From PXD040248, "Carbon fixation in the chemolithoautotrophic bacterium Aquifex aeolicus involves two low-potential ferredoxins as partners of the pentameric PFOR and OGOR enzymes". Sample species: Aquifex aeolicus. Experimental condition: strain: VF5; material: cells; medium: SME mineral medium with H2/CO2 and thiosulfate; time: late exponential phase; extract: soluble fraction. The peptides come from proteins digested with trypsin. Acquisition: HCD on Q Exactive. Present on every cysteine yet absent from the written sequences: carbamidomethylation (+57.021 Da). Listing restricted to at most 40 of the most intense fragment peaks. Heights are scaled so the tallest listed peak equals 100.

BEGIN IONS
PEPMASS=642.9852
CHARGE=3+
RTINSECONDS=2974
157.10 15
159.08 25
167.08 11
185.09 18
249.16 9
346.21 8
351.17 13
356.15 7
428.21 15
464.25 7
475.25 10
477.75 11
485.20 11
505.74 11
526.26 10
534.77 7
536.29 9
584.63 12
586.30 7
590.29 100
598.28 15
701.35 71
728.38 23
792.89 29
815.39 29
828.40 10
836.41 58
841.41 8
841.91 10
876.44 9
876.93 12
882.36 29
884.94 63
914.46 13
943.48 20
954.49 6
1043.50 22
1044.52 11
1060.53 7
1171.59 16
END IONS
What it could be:
* ASPSEGNIKEVNPEEQAK (secure, 99%)
Modified residues: none; Molecular formula: C80H131N23O32; Explained intensity: 73%; Bond coverage: 11 of 17; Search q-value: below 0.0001; Protein match: Indole-3-glycerol phosphate synthase (trpC, O67657); Residues: 56-73; Protein's organism: Aquifex aeolicus; Precursor neutral mass: 1925.934 Da
Explained peaks: 590.29 = y16+++; 701.35 = y6; 884.94 = y16++; 836.41 = y15++; 815.39 = y7; 792.89 = y14++; 159.08 = b2; 728.38 = y13++; 1043.50 = y9; 185.09 = int(SP); 1171.59 = y10; 157.10 = int(SP-CO); 598.28 = int(PSEGNI); 914.46 = y8; 351.17 = y6++; 485.20 = int(PSEGN); 167.08 = int(SP-H2O); 475.25 = y4; 346.21 = y3; 586.30 = y10++; 356.15 = int(PEE)